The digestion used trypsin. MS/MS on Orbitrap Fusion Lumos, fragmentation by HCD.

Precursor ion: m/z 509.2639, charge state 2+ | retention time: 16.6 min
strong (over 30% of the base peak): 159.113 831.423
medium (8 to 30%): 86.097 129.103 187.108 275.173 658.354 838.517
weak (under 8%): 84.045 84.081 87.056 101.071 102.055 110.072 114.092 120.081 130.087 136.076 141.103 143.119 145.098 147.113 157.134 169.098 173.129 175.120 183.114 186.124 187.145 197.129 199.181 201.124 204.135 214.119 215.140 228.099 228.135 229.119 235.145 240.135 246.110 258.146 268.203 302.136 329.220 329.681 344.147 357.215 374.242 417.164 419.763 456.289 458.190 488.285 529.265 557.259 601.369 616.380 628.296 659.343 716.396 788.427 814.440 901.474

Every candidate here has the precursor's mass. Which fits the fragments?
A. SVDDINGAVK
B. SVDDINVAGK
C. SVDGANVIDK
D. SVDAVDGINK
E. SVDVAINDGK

SVDDINVAGK (B).

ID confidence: 0.99
Identified fragments: 147.11 -> y1, 204.14 -> y2, 275.17 -> y3, 374.24 -> y4, 488.29 -> y5, 601.37 -> y6, 716.40 -> y7, 831.42 -> y8, 187.11 -> b2, 302.14 -> b3, 417.16 -> b4, 129.10 -> y1-H2O, 130.09 -> y1-NH3, 186.12 -> y2-H2O, 258.15 -> y3-NH3, 357.22 -> y4-NH3, 169.10 -> b2-H2O, 159.11 -> a2, 201.12 -> int DI-CO, 214.12 -> int NV, 228.14 -> int IN, 229.12 -> int DI, 344.15 -> int DDI, 458.19 -> int DDIN, 84.08 -> Imm-K-NH3, 86.10 -> Imm-L/I, 87.06 -> Imm-N